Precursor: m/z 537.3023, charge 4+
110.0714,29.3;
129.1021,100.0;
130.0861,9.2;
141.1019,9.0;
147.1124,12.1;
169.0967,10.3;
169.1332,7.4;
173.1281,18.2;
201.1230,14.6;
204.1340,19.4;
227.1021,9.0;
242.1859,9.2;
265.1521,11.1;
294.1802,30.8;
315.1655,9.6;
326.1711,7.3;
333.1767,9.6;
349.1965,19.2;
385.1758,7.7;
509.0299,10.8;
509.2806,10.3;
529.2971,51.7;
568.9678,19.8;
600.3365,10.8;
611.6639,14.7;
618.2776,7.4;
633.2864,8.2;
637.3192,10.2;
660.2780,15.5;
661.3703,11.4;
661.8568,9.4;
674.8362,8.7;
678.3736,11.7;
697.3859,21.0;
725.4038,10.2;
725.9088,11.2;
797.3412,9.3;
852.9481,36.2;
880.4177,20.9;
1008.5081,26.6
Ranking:
- ISIKPEGVREPDKPAPVEGK, probability 99%
Modifications: none
Elemental formula: C95H160N26O30
Calculated mass: 2145.1794 Da
Explained intensity: 71%
Bond coverage: 11 of 19
Protein: Reticulon-1 (RTN1, Q16799)
Residues: 229-248
Peak annotations:
m/z 129.10: y1-18
m/z 130.09: y1-17
m/z 141.10: int(PA-28)
m/z 147.11: y1
m/z 169.10: int(PA)
m/z 173.13: a2
m/z 201.12: b2
m/z 204.13: y2
m/z 227.10: int(PE)
m/z 242.19: int(IK)
m/z 265.15: y5(2+)
m/z 315.17: y3-18
m/z 326.17: int(PVE)
m/z 333.18: y3
m/z 349.20: y7(2+)
m/z 509.03: y19(4+)
m/z 509.28: y19(4+) iso1
m/z 529.30: y5
m/z 568.97: y16(3+)
m/z 600.34: y6
m/z 611.66: y17(3+)
m/z 661.86: y12(2+)
m/z 678.37: y19(3+)
m/z 697.39: y7
m/z 725.40: b13(2+)
m/z 725.91: b13(2+) iso1
m/z 852.95: y16(2+)

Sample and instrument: The sample was sourced from Homo sapiens. Fragmentation: HCD.